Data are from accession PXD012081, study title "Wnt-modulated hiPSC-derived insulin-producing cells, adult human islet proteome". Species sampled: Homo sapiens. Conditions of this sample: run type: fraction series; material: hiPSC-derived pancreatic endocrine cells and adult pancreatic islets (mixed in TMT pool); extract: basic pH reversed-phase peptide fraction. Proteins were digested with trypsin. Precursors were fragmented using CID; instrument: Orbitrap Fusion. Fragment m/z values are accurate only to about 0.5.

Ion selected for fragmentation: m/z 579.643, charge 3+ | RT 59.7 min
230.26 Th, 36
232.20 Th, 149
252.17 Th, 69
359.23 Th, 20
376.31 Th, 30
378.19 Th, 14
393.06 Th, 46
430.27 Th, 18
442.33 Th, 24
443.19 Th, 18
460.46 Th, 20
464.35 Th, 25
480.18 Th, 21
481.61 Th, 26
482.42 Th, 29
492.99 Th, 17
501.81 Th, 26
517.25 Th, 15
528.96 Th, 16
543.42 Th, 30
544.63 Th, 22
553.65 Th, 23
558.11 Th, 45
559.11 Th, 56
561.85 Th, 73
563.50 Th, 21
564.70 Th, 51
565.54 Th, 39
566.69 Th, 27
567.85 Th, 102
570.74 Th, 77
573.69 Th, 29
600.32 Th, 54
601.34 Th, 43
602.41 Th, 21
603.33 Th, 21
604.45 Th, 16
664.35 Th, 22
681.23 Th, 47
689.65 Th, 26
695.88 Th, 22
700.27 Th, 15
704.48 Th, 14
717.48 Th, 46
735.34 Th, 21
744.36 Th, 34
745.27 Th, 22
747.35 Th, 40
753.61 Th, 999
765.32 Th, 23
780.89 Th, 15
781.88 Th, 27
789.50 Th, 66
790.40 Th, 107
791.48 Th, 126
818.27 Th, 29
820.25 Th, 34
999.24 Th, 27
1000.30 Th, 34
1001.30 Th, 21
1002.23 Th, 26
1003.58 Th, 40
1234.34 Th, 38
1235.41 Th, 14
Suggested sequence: [+229.1629]-EAIGFATTVDRDGR (0.99)
Modifications: a TMT 6/10/11-plex tag on the N-terminus
Molecular formula: C71[13C]4H122N21[15N]O25
Calculated monoisotopic mass: 1735.9056 Da
Bonds covered: 7 of 13
Organism: Homo sapiens
Precursor neutral mass: 1735.907 Da
Marked peaks: y(2)+ = 232.20, b(2)+ = 430.27, b(3)+ = 543.42, b(11)++ = 695.88, y(6)+ = 717.48, b(5)+ = 747.35, b(12)++ = 753.61, b(13)++ = 781.88, a(6)+ = 790.40